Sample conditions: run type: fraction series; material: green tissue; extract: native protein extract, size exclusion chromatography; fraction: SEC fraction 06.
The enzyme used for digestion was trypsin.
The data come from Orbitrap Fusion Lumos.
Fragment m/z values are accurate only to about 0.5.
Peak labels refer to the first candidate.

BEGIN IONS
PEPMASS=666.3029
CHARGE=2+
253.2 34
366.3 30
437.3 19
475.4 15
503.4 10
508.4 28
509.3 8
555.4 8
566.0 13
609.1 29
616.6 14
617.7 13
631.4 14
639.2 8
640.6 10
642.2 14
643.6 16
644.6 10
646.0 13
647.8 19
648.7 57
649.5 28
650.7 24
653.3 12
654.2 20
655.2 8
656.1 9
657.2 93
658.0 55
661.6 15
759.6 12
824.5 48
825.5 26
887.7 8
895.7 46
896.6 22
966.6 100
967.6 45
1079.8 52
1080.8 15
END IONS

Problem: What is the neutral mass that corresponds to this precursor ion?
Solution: It is 1330.591 Da, since (m/z − 1.00728) × 2 gives that value.

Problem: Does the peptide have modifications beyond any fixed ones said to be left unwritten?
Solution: No, nothing to report.

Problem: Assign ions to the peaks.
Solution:
mz,ion
966.6,y9
657.2,precursor-H2O^2+
1079.8,y10
824.5,y7
895.7,y8
967.6,y9 M+1
253.2,b2
366.3,b3
609.1,y11^2+
508.4,b5
825.5,y7 M+1
896.6,y8 M+1
437.3,b4
475.4,y4
1080.8,y10 M+1
509.3,b5 M+1

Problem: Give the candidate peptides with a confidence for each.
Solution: DHIAAYGEGNER
Assignment confidence: confident, 99%

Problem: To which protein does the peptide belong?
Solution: Glutamine synthetase (SELMODRAFT_151817, D8S2L6), residues 278 to 289; the same sequence is also encoded elsewhere (other genes: 1).

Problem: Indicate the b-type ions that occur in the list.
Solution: b2, b3, b4 and b5.

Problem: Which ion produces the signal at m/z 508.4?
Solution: You are looking at b5 at m/z 508.4, which corresponds to the first 5 residues (DHIAA), charge 1+.

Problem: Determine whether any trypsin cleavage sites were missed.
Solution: It has none.